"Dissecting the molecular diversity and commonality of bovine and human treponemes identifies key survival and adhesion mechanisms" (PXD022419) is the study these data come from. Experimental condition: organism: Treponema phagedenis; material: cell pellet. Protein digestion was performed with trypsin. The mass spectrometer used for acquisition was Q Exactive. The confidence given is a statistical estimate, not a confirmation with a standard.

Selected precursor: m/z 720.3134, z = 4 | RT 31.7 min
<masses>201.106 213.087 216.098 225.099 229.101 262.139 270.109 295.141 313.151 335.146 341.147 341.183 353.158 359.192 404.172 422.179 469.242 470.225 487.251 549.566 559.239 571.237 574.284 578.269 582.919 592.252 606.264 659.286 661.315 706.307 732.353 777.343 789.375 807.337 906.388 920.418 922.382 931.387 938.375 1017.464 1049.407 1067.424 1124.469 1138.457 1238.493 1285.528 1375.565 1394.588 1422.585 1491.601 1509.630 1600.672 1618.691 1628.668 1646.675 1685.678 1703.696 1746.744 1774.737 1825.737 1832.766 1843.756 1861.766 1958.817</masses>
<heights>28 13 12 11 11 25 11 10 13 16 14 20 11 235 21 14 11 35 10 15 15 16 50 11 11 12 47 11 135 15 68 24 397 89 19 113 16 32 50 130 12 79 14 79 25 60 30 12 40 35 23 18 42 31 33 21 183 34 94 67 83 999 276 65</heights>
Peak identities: int(PM-CO) (201.11), int(PD) (213.09), int(SQ) (216.10), int(HS) (225.10), int(PM) (229.10), y_2 (262.14), b_3 (270.11), a_4 (313.15), b_4 (341.15), y_3-H2O (341.18), int(SHGA) (353.16), y_3 (359.19), b_8++ (404.17), y_4-H2O (469.24), y_4-NH3 (470.23), y_4 (487.25), b_15+++ (549.57), y_5 (574.28), a_6 (578.27), b_17+++ (592.25), b_6 (606.26), y_6 (661.32), y_7 (732.35), y_8 (789.38), b_8 (807.34), y_9 (920.42), b_18-H2O++ (922.38), b_18++ (931.39), b_9 (938.38), y_10 (1017.46), b_10-H2O (1049.41), b_10 (1067.42), b_11 (1138.46), b_12 (1285.53), a_13 (1394.59), b_13 (1422.59), b_14-H2O (1491.60), b_14 (1509.63), a_15 (1618.69), b_15-H2O (1628.67), b_15 (1646.68), b_16-H2O (1685.68), b_16 (1703.70), a_17 (1746.74), b_17 (1774.74), b_18-H2O (1843.76), b_18 (1861.77), b_19 (1958.82)
Likeliest peptide: (pyro)-QGTAQHNSMEAFHSHGASPMGASSQPDK 99%
Molecular formula: C118H176N38O43S2
Theoretical neutral mass: 2877.2195 Da
Intensity explained: 91%
Bonds covered: 22 of 27
Protein match: Protein translocase subunit SecA (secA, A0AAE6M922)
Precursor neutral mass: 2877.224 Da